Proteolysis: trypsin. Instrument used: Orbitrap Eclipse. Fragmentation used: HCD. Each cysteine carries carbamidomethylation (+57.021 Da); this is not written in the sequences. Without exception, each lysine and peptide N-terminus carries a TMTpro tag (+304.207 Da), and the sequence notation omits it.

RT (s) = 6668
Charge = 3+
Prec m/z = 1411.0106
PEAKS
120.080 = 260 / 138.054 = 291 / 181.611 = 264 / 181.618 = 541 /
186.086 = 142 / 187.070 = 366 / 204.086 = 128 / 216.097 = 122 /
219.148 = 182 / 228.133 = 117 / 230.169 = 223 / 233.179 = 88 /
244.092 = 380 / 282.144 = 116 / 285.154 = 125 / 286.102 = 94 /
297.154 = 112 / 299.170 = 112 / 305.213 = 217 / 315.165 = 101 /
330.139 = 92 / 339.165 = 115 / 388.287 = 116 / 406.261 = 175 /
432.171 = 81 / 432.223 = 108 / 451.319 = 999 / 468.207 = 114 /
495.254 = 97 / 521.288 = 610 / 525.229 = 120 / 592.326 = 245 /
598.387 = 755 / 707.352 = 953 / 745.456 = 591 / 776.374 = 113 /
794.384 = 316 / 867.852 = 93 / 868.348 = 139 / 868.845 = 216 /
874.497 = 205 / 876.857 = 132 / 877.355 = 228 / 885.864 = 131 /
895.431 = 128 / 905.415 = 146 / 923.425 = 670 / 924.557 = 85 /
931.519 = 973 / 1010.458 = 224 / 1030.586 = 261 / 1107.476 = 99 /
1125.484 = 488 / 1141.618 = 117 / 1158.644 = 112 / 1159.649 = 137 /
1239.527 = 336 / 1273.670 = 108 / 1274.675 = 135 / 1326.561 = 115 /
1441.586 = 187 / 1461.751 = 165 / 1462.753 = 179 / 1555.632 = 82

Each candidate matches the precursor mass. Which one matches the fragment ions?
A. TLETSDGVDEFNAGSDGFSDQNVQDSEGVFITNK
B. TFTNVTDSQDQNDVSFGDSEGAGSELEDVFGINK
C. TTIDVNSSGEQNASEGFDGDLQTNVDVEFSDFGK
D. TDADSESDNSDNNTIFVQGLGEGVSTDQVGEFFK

TDADSESDNSDNNTIFVQGLGEGVSTDQVGEFFK, listed as D. Matching the b and y ions to the spectrum gives 2 for A, 2 for B, 2 for C and 21 for D.

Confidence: secure, 99%
Ions assigned: 451.319 y_1; 931.519 y_5; 707.352 b_4; 598.387 y_2; 923.425 b_6; 521.288 b_2; 745.456 y_3; 1125.484 b_8; 244.092 internal-DQ; 187.070 internal-DA; 1239.527 b_9; 794.384 b_5; 1030.586 y_6; 120.080 immonium F; 592.326 b_3; 1010.458 b_7; 305.213 intact tag; 874.497 y_4; 1441.586 b_11; 1462.753 y_10 iso1; 406.261 b_1; 1461.751 y_10; 905.415 b_6-18; 186.086 internal-QG; 1159.649 y_7 iso1; 1274.675 y_8 iso1; 895.431 a_6; 285.154 internal-VQG; 216.097 internal-NT; 228.133 internal-VQ; 1141.618 y_7-17; 1326.561 b_10; 776.374 b_5-18; 1158.644 y_7; 299.170 internal-QGL; 1273.670 y_8; 432.223 internal-FVQG; 1107.476 b_8-18; 330.139 internal-NNT; 1555.632 b_12; 432.171 internal-STDQ